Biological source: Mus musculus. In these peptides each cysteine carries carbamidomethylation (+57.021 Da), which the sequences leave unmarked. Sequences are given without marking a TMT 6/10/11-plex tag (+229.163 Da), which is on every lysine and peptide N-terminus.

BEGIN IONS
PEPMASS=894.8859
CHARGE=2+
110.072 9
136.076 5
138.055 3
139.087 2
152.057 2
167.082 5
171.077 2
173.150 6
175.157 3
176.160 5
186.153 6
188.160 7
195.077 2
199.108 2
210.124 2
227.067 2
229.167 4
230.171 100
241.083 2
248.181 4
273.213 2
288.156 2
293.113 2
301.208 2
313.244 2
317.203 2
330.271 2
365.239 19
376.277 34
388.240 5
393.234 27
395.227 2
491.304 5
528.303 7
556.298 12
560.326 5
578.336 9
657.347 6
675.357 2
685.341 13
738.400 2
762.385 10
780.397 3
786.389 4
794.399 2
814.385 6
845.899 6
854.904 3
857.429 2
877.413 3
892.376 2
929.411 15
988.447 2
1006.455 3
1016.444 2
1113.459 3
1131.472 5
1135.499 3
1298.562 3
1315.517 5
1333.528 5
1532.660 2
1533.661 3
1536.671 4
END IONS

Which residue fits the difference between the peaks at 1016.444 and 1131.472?
Difference 115.028, in line with aspartate (D) (residue mass 115.027).

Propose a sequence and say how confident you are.
YYEEDSDS(+79.97)DK
Est. probability: 95%
Runners-up: YYEEDS(+79.97)DSDK (5%)
These differ only in where the modification sits.

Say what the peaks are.
- 136.076: Imm-Y
- 230.171: whole tag
- 293.113: internal-YE
- 365.239: a(1)+
- 376.277: y(1)+
- 393.234: b(1)+
- 491.304: y(2)+
- 528.303: a(2)+
- 556.298: b(2)+
- 560.326: y(3)-H3PO4+
- 657.347: a(3)+
- 675.357: y(4)-H3PO4+
- 685.341: b(3)+
- 762.385: y(5)-H3PO4+
- 786.389: a(4)+
- 814.385: b(4)+
- 845.899: precursor-H3PO4++
- 877.413: y(6)-H3PO4+
- 929.411: b(5)+
- 988.447: a(6)+
- 1006.455: y(7)-H3PO4+
- 1016.444: b(6)+
- 1113.459: b(7)-H2O+
- 1131.472: b(7)+
- 1135.499: y(8)-H3PO4+
- 1298.562: y(9)-H3PO4+
- 1315.517: b(9)-H3PO4+

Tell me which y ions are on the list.
y1 and y2.

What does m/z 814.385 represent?
The identity of the m/z 814.385 peak is b(4)+: the first 4 residues (YYEE), charge 1+.